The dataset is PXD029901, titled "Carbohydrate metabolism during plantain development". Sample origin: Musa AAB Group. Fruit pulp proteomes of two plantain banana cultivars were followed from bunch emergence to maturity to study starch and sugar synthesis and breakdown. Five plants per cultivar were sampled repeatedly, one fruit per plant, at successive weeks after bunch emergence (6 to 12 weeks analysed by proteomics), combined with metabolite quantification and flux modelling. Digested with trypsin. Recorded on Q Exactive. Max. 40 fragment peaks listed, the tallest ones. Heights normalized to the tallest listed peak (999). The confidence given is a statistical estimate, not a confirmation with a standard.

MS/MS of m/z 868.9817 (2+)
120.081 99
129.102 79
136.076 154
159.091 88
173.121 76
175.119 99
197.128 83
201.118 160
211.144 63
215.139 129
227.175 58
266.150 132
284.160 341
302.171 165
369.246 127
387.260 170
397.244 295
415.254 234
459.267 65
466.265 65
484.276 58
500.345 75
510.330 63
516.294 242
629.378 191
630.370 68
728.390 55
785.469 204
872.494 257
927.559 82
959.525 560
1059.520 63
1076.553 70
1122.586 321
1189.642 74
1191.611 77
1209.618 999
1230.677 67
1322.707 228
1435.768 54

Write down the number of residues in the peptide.
Peptide length = 17 residues.

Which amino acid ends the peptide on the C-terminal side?
Residue: arginine (R).

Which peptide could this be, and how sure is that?
  LTSLISYSSGVLGGNLR [firm, 99%]

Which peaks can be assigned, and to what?
136.076 Imm-Y
175.119 y1+
197.128 b2-H2O+
215.139 b2+
227.175 internal LI
284.160 b3-H2O+
302.171 b3+
387.260 a4+
397.244 b4-H2O+
415.254 b4+
459.267 y4+
510.330 b5-H2O+
516.294 y5+
629.378 y6+
785.469 y8+
872.494 y9+
959.525 y10+
1122.586 y11+
1191.611 y12-H2O+
1209.618 y12+
1322.707 y13+